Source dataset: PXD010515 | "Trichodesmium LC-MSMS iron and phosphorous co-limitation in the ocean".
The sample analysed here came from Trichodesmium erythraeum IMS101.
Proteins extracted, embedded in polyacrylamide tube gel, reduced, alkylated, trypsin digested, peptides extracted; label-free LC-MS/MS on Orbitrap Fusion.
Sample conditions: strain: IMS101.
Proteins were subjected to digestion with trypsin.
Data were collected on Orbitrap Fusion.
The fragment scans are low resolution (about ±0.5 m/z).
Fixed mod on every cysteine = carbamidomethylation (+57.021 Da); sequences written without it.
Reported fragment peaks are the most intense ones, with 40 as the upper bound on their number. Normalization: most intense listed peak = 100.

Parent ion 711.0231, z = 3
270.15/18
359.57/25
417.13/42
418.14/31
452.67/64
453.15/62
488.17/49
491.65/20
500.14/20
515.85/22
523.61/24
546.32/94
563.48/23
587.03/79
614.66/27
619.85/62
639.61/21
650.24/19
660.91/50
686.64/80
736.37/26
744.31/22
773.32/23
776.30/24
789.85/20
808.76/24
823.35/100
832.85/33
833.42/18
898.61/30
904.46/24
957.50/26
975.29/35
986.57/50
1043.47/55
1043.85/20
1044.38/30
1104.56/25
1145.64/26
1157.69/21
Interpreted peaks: 546.32 -> y5; 986.57 -> y9; 1043.47 -> y10 +G; 614.66 -> y12++ +AL; 650.24 -> y13++ +A; 776.30 -> b7; 833.42 -> b8 +G; 417.13 -> b8++; 904.46 -> b9 +A; 975.29 -> b10 +A; 488.17 -> b10++; 1145.64 -> b12 +LG; 744.31 -> b15++ +PDE; 270.15 -> b3-H2O; 452.67 -> b9++ or y14+++
Match: ADTHDVHGAALGPDEVAATRK - confident
Molecular formula: C89H143N29O32
Monoisotopic mass: 2130.0454 Da
Precursor error: +1.0 ppm
Bond coverage: 8 of 20
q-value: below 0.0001
Protein: Transketolase (Tery_0450, Q119B5)
Residues: 262-282
Organism: Trichodesmium erythraeum